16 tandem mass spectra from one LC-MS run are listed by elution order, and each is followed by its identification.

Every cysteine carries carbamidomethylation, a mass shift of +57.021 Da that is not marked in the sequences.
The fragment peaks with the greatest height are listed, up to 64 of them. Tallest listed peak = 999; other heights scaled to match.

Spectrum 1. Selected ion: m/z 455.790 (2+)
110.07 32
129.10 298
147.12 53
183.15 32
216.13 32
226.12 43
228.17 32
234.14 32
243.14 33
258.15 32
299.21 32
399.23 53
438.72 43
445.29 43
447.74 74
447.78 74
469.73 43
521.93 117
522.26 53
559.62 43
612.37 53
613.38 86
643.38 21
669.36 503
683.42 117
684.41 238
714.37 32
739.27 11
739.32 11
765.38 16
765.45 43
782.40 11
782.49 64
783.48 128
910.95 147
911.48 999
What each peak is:
147.12  y1
234.14  y2
612.37  y6
683.42  y7
782.49  y8
228.17  b2
299.21  b3
129.10  y1-18
216.13  y2-18
765.45  y8-17
Hits:
* KVAPAPLSK, probability 0.90

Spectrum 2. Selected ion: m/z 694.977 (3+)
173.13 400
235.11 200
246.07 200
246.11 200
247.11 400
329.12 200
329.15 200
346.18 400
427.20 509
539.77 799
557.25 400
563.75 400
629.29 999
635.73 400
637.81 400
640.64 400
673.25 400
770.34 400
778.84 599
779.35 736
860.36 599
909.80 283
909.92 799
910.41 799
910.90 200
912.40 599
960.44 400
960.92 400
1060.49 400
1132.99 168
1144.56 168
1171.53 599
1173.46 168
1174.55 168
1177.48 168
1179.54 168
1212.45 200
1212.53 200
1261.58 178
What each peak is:
427.20  y3
912.40  y7
1212.53  y10
778.84  y13^2+
860.36  y14^2+
909.92  y15^2+
960.44  y16^2+
1171.53  b10
770.34  y13-17^2+
247.11  b2-18
346.18  b3-18
Hits:
* YTVYSEKDGQPCLDHDR, probability 0.90

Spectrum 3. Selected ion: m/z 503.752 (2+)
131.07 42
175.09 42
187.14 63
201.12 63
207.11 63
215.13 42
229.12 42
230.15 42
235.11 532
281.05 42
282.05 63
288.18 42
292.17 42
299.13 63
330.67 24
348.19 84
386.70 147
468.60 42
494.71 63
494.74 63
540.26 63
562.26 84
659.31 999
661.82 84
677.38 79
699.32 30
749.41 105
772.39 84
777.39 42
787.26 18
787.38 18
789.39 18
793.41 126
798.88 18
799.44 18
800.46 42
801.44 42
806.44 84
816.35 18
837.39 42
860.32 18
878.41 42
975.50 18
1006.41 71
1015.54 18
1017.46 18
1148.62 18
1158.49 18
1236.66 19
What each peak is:
562.26  y5
659.31  y6
772.39  y7
386.70  y7^2+
235.11  b2
348.19  b3
207.11  a2
494.74  parent-18^2+
Hits:
* SFLPGSNER, probability 0.85

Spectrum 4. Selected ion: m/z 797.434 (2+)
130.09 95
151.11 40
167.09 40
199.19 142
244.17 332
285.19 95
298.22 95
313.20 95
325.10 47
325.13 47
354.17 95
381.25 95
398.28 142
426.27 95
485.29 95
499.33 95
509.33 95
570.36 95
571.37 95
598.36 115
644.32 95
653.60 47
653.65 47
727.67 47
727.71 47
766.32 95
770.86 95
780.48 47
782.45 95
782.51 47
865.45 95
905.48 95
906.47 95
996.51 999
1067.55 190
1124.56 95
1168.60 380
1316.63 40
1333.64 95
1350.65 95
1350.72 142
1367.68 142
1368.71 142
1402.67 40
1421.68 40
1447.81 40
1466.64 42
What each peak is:
244.17  y2
996.51  y9
1067.55  y10
1168.60  y11
1367.68  y14
298.22  b3
426.27  b5
598.36  b7
1350.72  b14
1350.65  y14-17
906.47  b10-18
398.28  a5
570.36  a7
Hits:
* LLAGATAPDNGQQIPK, probability 0.90

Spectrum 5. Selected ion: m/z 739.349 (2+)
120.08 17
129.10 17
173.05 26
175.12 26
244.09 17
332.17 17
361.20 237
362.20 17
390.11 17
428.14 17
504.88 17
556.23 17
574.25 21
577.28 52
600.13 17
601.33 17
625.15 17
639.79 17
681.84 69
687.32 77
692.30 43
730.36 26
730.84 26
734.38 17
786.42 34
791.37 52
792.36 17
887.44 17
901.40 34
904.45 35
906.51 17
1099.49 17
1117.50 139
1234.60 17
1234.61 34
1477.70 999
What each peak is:
175.12  y1
361.20  y2
577.28  y4
692.30  y5
791.37  y6
904.45  y7
1234.60  y10
681.84  y12^2+
173.05  b2
244.09  b3
574.25  b6
687.32  b7
1117.50  b11
887.44  y7-17
428.14  b5-18
556.23  b6-18
1099.49  b11-18
730.84  parent-17^2+
1477.70  parent
Hits:
* DGASDKLVDTDWR, probability 0.99

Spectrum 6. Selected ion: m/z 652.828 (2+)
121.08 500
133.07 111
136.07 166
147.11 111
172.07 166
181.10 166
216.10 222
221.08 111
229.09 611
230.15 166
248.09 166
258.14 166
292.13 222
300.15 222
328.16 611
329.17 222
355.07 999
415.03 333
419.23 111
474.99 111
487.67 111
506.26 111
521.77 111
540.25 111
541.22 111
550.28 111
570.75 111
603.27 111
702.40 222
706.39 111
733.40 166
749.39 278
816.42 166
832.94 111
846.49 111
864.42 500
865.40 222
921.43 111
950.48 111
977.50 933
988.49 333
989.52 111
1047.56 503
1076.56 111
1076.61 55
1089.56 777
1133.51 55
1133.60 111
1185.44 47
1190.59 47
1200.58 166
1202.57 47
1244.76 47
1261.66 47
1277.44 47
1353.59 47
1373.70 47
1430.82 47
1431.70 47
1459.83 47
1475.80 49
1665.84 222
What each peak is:
749.39  y6
864.42  y7
977.50  y8
1076.56  y9
1133.60  y10
1190.59  y11
229.09  b3
328.16  b4
230.15  y2-18
Hits:
* NGGVIDDCIITK, probability 0.99

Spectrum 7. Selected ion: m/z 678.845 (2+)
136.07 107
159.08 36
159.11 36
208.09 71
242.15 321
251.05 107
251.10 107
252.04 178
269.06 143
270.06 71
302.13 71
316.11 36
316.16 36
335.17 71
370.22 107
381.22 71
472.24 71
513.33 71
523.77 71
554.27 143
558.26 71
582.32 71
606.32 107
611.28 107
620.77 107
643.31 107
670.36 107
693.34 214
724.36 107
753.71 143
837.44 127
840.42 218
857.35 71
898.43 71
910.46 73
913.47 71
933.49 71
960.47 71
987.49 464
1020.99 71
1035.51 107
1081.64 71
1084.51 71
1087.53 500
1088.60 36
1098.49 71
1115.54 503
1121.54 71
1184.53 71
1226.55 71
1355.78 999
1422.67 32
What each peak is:
606.32  y6
693.34  y7
840.42  y8
987.49  y9
1115.54  y10
558.26  y10^2+
242.15  b2
1226.55  y11-17
Hits:
* LQQFFSSDLGSK, probability 0.90

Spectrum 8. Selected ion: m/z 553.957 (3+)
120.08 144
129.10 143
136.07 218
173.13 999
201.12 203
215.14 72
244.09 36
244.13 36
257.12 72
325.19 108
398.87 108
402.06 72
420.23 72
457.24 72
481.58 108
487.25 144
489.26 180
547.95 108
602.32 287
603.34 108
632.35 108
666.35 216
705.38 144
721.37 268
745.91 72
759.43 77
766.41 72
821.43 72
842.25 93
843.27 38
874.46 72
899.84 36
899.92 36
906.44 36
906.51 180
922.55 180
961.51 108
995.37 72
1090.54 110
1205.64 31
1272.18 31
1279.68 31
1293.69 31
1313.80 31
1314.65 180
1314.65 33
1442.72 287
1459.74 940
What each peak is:
874.46  y7
961.51  y8
1090.54  y9
602.32  y10^2+
666.35  y11^2+
1459.74  y12
487.25  y12^3+
201.12  b2
457.24  b4
129.10  y1-18
1314.65  y11-17
1442.72  y12-17
721.37  y12-18^2+
173.13  a2
547.95  parent-18^3+
257.12  internal QQ
Hits:
* SIQQLESEIAEREK, probability 0.90

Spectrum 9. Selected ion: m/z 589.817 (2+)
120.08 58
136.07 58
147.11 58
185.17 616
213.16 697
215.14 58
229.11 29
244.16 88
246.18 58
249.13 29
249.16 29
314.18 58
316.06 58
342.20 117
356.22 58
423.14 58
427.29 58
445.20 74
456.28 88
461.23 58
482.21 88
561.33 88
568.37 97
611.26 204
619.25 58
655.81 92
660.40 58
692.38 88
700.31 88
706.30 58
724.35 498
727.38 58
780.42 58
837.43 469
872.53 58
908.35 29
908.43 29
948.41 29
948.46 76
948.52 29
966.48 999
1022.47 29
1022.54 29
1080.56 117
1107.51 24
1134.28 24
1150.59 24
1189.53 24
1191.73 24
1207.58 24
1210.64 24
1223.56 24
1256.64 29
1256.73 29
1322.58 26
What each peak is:
611.26  y5
724.35  y6
837.43  y7
966.48  y8
213.16  b2
342.20  b3
568.37  b5
948.46  y8-18
185.17  a2
136.07  imm Y
Hits:
* VLELLEGYDK, probability 0.90

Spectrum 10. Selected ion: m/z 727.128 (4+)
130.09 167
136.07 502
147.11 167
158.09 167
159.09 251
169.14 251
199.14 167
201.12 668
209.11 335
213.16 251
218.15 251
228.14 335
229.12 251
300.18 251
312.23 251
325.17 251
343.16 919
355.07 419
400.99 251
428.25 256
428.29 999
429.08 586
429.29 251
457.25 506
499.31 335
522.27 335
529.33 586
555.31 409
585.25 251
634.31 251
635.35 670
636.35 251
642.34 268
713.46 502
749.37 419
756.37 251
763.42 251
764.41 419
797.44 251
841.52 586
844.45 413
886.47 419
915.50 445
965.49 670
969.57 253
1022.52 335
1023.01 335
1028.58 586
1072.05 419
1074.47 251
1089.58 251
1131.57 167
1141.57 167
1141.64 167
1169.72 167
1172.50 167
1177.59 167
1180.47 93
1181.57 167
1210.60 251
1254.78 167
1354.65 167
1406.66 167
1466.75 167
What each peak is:
147.11  y1
965.49  y17^2+
1022.52  y18^2+
1072.05  y19^2+
209.11  b2
522.27  b5
635.35  b6
763.42  b7
1177.59  b12
642.34  y10-18^2+
844.45  b8-18
159.09  imm W
Hits:
* AHLAEIQVNGGSIADKVQWAKEHFEK, probability 0.90

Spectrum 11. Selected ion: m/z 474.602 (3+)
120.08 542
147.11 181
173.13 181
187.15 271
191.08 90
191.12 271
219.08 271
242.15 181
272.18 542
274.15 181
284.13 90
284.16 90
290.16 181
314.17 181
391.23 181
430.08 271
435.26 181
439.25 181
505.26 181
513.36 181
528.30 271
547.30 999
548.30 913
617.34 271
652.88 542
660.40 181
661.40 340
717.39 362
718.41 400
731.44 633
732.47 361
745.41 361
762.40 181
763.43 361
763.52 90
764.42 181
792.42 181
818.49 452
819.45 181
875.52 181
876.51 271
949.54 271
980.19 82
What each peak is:
272.18  y2
547.30  y4
274.15  y4^2+
717.39  y6
762.40  b8
617.34  b6-17
173.13  a2
242.15  internal AGL
120.08  imm F
Hits:
* SLKGTFAGLFQPR, probability 0.90

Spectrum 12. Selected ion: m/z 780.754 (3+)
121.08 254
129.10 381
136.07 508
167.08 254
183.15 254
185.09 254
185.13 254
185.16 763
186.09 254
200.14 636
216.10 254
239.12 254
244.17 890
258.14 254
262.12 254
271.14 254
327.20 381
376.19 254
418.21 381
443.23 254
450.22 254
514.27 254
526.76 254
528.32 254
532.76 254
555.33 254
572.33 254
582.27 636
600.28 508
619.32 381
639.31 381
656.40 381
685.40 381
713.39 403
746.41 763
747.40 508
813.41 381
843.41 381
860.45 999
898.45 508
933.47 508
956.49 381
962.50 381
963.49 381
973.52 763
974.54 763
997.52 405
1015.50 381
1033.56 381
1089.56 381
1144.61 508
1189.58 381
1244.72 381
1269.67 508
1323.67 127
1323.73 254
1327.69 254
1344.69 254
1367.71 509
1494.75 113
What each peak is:
244.17  y2
746.41  y7
860.45  y8
973.52  y9
572.33  y11^2+
656.40  b6
1367.71  b12
898.45  b16^2+
129.10  y1-18
843.41  y8-17
956.49  y9-17
327.20  internal VIN
136.07  imm Y
Hits:
* VKDVITNYYTAVINSNTSIPK, probability 0.90

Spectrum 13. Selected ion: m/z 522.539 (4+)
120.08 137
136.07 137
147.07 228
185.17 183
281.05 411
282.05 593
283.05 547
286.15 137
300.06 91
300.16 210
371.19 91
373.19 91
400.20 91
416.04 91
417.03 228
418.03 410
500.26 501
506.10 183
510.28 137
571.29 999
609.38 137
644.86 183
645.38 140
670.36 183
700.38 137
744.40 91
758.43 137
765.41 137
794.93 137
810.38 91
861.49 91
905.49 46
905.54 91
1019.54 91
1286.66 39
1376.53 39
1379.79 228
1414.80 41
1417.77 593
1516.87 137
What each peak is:
510.28  y8^2+
1417.77  y12
500.26  b5
571.29  b6
286.15  b6^2+
670.36  b7
400.20  b8^2+
300.16  internal AVE
371.19  internal AAVE
120.08  imm F
Hits:
* RGSQAAVEAVVNFLQQNKK, probability 0.90

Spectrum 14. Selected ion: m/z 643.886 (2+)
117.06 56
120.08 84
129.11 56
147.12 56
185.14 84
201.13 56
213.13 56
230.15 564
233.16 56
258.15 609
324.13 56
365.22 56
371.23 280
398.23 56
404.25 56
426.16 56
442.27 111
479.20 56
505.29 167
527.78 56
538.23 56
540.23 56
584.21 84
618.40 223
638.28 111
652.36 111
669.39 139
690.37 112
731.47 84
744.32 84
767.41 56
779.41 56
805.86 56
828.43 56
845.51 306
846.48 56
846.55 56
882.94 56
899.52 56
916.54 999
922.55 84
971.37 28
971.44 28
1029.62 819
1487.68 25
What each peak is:
845.51  y8
916.54  y9
1029.62  y10
258.15  b2
371.23  b3
442.27  b4
899.52  y9-17
230.15  a2
Hits:
* KEIATIEGKLGK, probability 0.85

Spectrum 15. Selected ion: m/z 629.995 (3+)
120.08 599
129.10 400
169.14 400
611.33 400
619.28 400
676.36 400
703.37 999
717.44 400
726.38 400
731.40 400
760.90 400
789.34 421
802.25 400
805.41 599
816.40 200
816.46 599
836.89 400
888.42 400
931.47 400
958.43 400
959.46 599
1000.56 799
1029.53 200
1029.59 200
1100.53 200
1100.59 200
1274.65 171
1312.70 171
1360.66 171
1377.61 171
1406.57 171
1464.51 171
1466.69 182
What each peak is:
703.37  y6
816.46  y7
1000.56  y9
789.34  b7
888.42  b8
959.46  b9
931.47  a9
120.08  imm F
Hits:
* EAPTFNEVALIADEIQK, probability 0.90

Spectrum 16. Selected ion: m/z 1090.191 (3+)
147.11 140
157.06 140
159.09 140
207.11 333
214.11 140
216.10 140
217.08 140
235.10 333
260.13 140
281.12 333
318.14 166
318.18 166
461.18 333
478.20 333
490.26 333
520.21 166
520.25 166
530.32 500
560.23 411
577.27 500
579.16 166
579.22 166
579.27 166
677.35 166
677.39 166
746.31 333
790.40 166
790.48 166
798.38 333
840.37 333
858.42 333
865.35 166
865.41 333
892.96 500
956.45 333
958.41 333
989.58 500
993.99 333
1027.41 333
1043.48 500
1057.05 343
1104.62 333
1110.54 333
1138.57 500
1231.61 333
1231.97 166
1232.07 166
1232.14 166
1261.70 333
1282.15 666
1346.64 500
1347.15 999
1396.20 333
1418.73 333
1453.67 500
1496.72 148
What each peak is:
147.11  y1
677.39  y6
790.48  y7
989.58  y9
1104.62  y10
1418.73  y13
892.96  y16^2+
1057.05  y19^2+
1138.57  y20^2+
1231.61  y21^2+
1282.15  y22^2+
1346.64  y23^2+
1396.20  y24^2+
478.20  b4
577.27  b5
560.23  b5-17
207.11  a2
Hits:
* SFENVETWYQTVTQHANEDAQIFLVGNK, probability 0.90

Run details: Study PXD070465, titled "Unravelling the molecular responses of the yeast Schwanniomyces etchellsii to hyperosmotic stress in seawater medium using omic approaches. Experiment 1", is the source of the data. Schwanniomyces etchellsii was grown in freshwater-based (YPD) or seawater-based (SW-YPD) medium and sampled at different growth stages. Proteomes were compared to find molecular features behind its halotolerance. Digestion protease: trypsin. Spectrometer: TripleTOF 6600+.